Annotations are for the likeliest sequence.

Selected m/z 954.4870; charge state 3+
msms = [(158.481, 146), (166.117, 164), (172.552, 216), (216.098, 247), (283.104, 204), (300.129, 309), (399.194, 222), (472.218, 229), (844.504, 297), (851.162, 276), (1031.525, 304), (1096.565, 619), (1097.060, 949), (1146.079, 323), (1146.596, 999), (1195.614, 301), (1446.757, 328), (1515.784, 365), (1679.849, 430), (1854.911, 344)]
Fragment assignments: 844.50 y8, 1515.78 y15, 1096.57 y21++, 1146.08 y22++, 1195.61 y23++, 472.22 b5, 300.13 internal-NGQ, 1097.06 y21++ isotope
Hits:
- ATNGQVVGQSQLYASQANAEAGVQSVKR | 60%
Neutral mass: 2860.439 Da

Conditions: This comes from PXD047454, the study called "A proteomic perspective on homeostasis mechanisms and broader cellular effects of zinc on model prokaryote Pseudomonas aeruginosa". Derived from Pseudomonas aeruginosa PAO1. Sample details: material: cells; medium: M9 minimal medium; time: 16 h (mid-log phase). Digested with trypsin. Instrument | Q Exactive.